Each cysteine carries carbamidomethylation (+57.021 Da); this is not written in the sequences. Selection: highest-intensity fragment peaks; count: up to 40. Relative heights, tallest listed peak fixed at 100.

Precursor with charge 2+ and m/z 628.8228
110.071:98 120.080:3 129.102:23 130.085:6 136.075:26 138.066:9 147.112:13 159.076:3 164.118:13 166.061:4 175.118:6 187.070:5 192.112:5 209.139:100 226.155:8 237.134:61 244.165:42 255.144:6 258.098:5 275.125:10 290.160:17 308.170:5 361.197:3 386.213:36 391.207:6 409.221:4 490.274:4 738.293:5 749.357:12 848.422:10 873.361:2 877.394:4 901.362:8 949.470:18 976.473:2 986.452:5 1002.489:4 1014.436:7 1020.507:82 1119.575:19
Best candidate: HVATVFTDGGPR
Certainty: almost certain
PTMs: none
Theoretical neutral mass: 1255.6309 Da
Explained intensity: 70%
Source protein: Protein HEG homolog 1 (HEG1, Q9ULI3)
Protein's organism: Homo sapiens
Observed mass: 1255.631 Da
Peak annotations: 209.139: a2+, 110.071: H immonium, 1020.507: y10+, 237.134: b2+, 386.213: y4+, 1119.575: y11+, 949.470: y9+, 290.160: b3-H2O+, 749.357: y7+, 848.422: y8+, 255.144: y2-NH3+, 391.207: b4-H2O+, 175.118: y1+, 308.170: b3+, 409.221: b4+, 1002.489: y10-H2O+, 490.274: b5-H2O+, 120.080: F immonium

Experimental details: This sample is of Homo sapiens origin. Recorded for this sample: material: urine; clinical group: healthy; extract: protein fraction (ultrafiltration retentate, digested); fraction: fraction 7-9; method: LC-MS/MS, Q Exactive. MS/MS fragmentation: HCD.